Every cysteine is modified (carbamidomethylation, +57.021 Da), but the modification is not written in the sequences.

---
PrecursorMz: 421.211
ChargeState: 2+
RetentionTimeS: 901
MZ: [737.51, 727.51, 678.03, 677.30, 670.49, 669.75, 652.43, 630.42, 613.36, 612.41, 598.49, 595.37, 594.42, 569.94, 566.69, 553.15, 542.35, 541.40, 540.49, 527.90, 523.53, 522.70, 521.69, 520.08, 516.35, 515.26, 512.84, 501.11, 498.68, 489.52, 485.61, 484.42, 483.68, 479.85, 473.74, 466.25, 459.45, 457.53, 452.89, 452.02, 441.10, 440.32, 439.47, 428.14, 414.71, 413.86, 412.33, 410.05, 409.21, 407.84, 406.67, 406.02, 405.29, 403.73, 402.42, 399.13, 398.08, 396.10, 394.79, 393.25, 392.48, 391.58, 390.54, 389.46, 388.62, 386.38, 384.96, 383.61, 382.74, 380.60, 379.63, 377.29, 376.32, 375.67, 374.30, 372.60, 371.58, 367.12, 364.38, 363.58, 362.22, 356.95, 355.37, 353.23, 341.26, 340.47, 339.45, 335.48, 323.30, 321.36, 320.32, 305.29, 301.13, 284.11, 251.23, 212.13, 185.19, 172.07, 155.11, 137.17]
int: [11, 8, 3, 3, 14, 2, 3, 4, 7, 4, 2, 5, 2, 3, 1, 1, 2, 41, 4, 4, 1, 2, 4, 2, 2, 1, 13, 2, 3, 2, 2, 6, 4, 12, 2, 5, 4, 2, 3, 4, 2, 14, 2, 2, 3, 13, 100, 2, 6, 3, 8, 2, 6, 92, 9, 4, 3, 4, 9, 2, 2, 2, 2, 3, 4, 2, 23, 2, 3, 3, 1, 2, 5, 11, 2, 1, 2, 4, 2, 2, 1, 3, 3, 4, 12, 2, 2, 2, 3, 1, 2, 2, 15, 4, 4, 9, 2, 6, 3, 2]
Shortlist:
1. NGETVEGK[Label:13C(6)15N(2)] (99%)
Modified residues: a heavy SILAC label on K8; Calculated mass: 840.4069 Da; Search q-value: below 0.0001; Observed mass: 840.407 Da; Order not shown by the fragments: G7-K8
Fragment assignments: 172.07 = b2, 212.13 = y2, 284.11 = b3-NH3, 301.13 = b3, 341.26 = y3, 402.42 = b4, 412.33 = parent-H2O²⁺, 440.32 = y4, 541.40 = y5, 542.35 = y5 isotope, 612.41 = b6-H2O, 613.36 = b6-NH3, 630.42 = b6, 652.43 = y6-H2O, 670.49 = y6, 727.51 = y7

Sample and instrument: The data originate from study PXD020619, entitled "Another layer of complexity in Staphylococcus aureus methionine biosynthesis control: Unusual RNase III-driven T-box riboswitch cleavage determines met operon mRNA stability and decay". Species: Staphylococcus aureus subsp. aureus str. Newman. The digestion used trypsin. These are CID spectra. Fragment masses are of low resolution, good to about 0.5 m/z.